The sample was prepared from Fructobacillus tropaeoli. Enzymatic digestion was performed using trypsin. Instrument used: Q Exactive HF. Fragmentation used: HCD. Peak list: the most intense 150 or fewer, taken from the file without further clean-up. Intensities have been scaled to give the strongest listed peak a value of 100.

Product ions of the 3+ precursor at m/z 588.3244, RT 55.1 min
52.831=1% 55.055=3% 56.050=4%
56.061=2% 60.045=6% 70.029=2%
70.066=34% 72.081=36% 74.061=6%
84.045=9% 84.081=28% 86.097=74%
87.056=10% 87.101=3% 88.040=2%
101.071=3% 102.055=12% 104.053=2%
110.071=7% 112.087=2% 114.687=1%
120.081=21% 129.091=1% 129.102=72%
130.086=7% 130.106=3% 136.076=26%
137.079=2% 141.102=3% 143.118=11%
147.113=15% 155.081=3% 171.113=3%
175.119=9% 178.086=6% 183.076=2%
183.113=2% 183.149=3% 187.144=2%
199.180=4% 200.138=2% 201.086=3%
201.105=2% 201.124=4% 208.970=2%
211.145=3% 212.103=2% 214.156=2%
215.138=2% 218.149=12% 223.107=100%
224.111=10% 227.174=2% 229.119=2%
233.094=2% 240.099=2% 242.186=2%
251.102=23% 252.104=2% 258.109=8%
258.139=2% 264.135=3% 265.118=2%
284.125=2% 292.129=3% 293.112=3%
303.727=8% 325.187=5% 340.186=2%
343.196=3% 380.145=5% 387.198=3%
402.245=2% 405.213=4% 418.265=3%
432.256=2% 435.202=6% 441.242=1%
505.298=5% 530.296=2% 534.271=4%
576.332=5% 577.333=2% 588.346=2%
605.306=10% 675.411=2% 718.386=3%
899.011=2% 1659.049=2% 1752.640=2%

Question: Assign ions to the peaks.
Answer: 147.113 (y1 +K) | 74.061 (y1^2) | 218.149 (y2 +A) | 418.265 (y4 +SI) | 505.298 (y5 +S) | 576.332 (y6 +A) | 251.102 (b2 +SY) | 380.145 (b3 +E) | 129.102 (y1-H2O) | 130.086 (y1-NH3) | 200.138 (y2-H2O) | 201.124 (y2-NH3) | 233.094 (b2-H2O) | 60.045 (a1) | 223.107 (a2) | 143.118 (int GI-CO) | 171.113 (int GI) | 183.076 (int EA-H2O) | 183.149 (int PI-CO) | 201.086 (int EA) | 211.145 (int PI) | 229.119 (int EV) | 240.099 (int EAG-H2O) | 242.186 (int IK) | 258.109 (int EAG) | 265.118 (int YE-CO) | 293.112 (int YE) | 340.186 (int PIE) | 70.066 (Imm-P) | 72.081 (Imm-V) | 84.045 (Imm-E-H2O) | 84.081 (Imm-K-NH3) | 86.097 (Imm-L/I) | 102.055 (Imm-E) | 136.076 (Imm-Y) | 87.101 (Imm-L/I iso1) | 130.106 (y1-H2O iso1) | 137.079 (Imm-Y iso1) | 224.111 (a2 iso1) | 252.104 (b2 iso1) | 577.333 (y6 iso1)

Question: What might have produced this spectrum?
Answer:
1. SYEAGIKPIEVASSIAK (prob. 99%)

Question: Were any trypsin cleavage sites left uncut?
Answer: Missed cleavages: none.

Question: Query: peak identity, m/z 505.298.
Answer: m/z 505.298 = y5; the last 5 residues (SSIAK), charge 1+.

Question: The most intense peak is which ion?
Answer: At m/z 223.107 the ion is a2, which denotes the first 2 residues (SY), charge 1+, minus CO.